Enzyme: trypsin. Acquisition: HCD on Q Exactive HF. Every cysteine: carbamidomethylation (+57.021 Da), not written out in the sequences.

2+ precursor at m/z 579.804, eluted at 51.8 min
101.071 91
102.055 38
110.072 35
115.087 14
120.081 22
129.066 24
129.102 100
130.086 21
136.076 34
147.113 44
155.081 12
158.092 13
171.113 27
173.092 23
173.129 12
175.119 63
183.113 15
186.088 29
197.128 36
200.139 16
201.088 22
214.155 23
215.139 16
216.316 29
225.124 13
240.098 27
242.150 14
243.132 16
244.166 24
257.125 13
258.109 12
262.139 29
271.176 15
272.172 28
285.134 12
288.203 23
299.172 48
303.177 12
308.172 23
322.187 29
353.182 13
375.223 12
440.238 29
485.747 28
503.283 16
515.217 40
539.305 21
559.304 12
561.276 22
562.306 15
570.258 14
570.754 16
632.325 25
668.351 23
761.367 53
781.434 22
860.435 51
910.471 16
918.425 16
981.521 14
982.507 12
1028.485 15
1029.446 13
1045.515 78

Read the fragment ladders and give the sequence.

Converting the precursor at m/z 579.804 (2+) to neutral mass gives 1157.593 Da.

y series, reading in from the C-terminus, initial value water plus a proton (19.018):
y1 147.113: +128.095 = K
y2 262.139: +115.026 = D
y3 375.223: +113.084 = L/I
y4 503.283: +128.060 = Q
y5 632.325: +129.042 = E
y6 761.367: +129.042 = E
y7 860.435: +99.068 = V
y9 1045.515: +185.080 = a gap (could be A + N, or G + Q, in either order)
Spacing between the final y ion and MH+: 113.09 = L/I

b-ion series, N-terminus onward, starting at 1.007 (a proton):
b2 171.113: +170.106 = a gap (could be A + V, or G + L/I, in either order)
b3 299.172: +128.059 = Q

The complement of y 1045.515 lies 57.02 from b 171.113: G

For the matched peptide, IGQVEEQIDK, the calculated mass is 1157.593 Da. These steps cannot tell L from I.

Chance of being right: 0.99
Marked peaks: 101.071 (immonium Q) | 102.055 (immonium E) | 129.102 (y1-H2O) | 130.086 (y1-NH3) | 147.113 (y1) | 171.113 (b2) | 262.139 (y2) | 271.176 (a3) | 299.172 (b3) | 375.223 (y3) | 485.747 (y8-H2O++) | 503.283 (y4) | 632.325 (y5) | 761.367 (y6) | 860.435 (y7) | 1028.485 (y9-NH3) | 1045.515 (y9)